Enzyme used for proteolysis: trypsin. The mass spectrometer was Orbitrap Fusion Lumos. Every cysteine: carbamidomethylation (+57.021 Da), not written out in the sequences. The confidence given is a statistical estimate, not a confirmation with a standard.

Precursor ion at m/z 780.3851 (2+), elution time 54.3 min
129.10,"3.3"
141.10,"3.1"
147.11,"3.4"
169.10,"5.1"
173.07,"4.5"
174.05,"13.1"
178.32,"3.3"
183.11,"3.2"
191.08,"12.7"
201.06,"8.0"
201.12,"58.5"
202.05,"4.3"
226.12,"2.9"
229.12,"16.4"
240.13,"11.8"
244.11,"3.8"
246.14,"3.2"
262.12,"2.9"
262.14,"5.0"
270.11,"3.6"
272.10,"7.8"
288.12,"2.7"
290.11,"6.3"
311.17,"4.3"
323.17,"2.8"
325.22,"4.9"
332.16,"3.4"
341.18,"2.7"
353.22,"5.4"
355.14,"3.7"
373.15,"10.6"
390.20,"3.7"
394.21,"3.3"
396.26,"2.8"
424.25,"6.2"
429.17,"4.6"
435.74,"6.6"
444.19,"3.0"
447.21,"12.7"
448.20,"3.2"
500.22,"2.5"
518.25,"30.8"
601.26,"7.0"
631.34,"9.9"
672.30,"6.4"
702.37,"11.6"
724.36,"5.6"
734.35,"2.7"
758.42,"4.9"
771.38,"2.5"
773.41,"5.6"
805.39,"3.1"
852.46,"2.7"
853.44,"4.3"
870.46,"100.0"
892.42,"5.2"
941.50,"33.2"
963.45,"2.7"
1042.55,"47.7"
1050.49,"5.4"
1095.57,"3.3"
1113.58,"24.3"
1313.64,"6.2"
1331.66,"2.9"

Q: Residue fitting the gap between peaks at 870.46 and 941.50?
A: The spacing of 71.04 matches alanine (A), whose residue mass is 71.04.

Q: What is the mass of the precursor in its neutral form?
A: 1558.756 Da, calculated as (m/z − 1.00728) × 2.

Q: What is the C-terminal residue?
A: That is lysine (K).

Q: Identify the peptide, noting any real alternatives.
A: {"DLW(+31.99)ATAPAAIAGQDK": 0.90}

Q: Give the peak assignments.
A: 147.11: y1+, 262.14: y2+, 390.20: y3+, 447.21: y4+, 518.25: y5+, 631.34: y6+, 702.37: y7+, 773.41: y8+, 870.46: y9+, 435.74: y9++, 941.50: y10+, 1042.55: y11+, 1113.58: y12+, 1331.66: y13+, 229.12: b2+, 129.10: y1-H2O+, 852.46: y9-H2O+, 853.44: y9-NH3+, 1095.57: y12-H2O+, 1313.64: y13-H2O+, 429.17: b3-H2O+, 500.22: b4-H2O+, 601.26: b5-H2O+, 672.30: b6-H2O+, 201.12: a2+, 771.38: parent-H2O++, 141.10: internal AP-CO, 169.10: internal AP, 240.13: internal APA, 262.12: internal W(+31.99)A-CO, 290.11: internal W(+31.99)A, 311.17: internal APAA, 332.16: internal LW(+31.99), 341.18: internal ATAP, 353.22: internal PAAI, 424.25: internal PAAIA

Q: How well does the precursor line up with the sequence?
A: Error -4.5 ppm vs. calculated m/z 780.3886.

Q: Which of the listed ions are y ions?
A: y1, y2, y3, y4, y5, y6, y7, y8, y9, y10, y11, y12 and y13.